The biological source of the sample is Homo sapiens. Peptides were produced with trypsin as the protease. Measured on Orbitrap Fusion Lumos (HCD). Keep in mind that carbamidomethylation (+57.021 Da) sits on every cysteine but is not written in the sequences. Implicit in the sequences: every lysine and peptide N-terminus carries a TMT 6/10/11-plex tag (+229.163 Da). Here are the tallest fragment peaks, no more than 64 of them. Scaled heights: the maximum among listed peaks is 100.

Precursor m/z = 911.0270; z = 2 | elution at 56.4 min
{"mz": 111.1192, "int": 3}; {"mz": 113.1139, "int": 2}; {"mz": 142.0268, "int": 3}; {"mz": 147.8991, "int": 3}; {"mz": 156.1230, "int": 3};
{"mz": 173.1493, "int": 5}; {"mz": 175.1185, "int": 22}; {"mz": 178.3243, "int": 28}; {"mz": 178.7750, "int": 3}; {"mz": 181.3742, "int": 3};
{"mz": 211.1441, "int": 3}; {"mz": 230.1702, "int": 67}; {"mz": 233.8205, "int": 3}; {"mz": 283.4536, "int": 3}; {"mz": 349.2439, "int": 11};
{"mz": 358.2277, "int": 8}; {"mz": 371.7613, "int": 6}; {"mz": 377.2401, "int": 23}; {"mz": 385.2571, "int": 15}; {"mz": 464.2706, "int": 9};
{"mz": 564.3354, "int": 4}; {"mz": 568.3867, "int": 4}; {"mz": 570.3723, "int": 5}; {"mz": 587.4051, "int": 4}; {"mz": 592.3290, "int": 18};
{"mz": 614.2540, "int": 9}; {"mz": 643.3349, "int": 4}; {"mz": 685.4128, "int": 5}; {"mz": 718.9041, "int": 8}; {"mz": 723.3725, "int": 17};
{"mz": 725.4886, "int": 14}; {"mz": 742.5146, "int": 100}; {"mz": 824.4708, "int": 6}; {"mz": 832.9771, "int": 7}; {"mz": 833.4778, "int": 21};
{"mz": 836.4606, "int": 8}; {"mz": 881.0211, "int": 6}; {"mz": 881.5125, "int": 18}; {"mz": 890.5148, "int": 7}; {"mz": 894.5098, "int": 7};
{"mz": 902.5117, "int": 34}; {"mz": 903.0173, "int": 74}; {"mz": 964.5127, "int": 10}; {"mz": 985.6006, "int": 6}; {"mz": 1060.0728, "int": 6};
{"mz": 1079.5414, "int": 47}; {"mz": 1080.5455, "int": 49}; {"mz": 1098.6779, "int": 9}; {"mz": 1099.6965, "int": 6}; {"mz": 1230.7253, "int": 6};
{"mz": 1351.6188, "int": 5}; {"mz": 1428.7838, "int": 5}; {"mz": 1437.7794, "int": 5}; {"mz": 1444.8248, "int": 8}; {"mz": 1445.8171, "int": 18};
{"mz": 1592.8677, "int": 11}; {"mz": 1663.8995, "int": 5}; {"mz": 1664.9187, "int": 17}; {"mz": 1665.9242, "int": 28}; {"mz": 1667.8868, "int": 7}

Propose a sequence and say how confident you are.
FSQMLQDKPLR, very strong, 99%

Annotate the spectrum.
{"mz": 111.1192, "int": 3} n/a; {"mz": 113.1139, "int": 2} n/a; {"mz": 142.0268, "int": 3} n/a; {"mz": 147.8991, "int": 3} n/a; {"mz": 156.1230, "int": 3} n/a;
{"mz": 173.1493, "int": 5} n/a; {"mz": 175.1185, "int": 22} y1+; {"mz": 178.3243, "int": 28} n/a; {"mz": 178.7750, "int": 3} n/a; {"mz": 181.3742, "int": 3} n/a;
{"mz": 211.1441, "int": 3} PL internal; {"mz": 230.1702, "int": 67} intact tag; {"mz": 233.8205, "int": 3} n/a; {"mz": 283.4536, "int": 3} n/a; {"mz": 349.2439, "int": 11} a1+;
{"mz": 358.2277, "int": 8} n/a; {"mz": 371.7613, "int": 6} n/a; {"mz": 377.2401, "int": 23} b1+; {"mz": 385.2571, "int": 15} y3+; {"mz": 464.2706, "int": 9} b2+;
{"mz": 564.3354, "int": 4} a3+; {"mz": 568.3867, "int": 4} n/a; {"mz": 570.3723, "int": 5} n/a; {"mz": 587.4051, "int": 4} n/a; {"mz": 592.3290, "int": 18} b3+;
{"mz": 614.2540, "int": 9} n/a; {"mz": 643.3349, "int": 4} n/a; {"mz": 685.4128, "int": 5} n/a; {"mz": 718.9041, "int": 8} b8++; {"mz": 723.3725, "int": 17} b4+;
{"mz": 725.4886, "int": 14} y4-NH3+; {"mz": 742.5146, "int": 100} y4+; {"mz": 824.4708, "int": 6} n/a; {"mz": 832.9771, "int": 7} n/a; {"mz": 833.4778, "int": 21} n/a;
{"mz": 836.4606, "int": 8} b5+; {"mz": 881.0211, "int": 6} n/a; {"mz": 881.5125, "int": 18} n/a; {"mz": 890.5148, "int": 7} n/a; {"mz": 894.5098, "int": 7} n/a;
{"mz": 902.5117, "int": 34} precursor-NH3++; {"mz": 903.0173, "int": 74} n/a; {"mz": 964.5127, "int": 10} b6+; {"mz": 985.6006, "int": 6} y6+; {"mz": 1060.0728, "int": 6} n/a;
{"mz": 1079.5414, "int": 47} b7+; {"mz": 1080.5455, "int": 49} b7+ M+1; {"mz": 1098.6779, "int": 9} y7+; {"mz": 1099.6965, "int": 6} n/a; {"mz": 1230.7253, "int": 6} n/a;
{"mz": 1351.6188, "int": 5} n/a; {"mz": 1428.7838, "int": 5} n/a; {"mz": 1437.7794, "int": 5} n/a; {"mz": 1444.8248, "int": 8} y10+; {"mz": 1445.8171, "int": 18} n/a;
{"mz": 1592.8677, "int": 11} n/a; {"mz": 1663.8995, "int": 5} n/a; {"mz": 1664.9187, "int": 17} n/a; {"mz": 1665.9242, "int": 28} n/a; {"mz": 1667.8868, "int": 7} n/a

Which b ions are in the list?
b1, b2, b3, b4, b5, b6, b7 and b8.

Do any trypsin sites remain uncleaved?
The peptide contains none.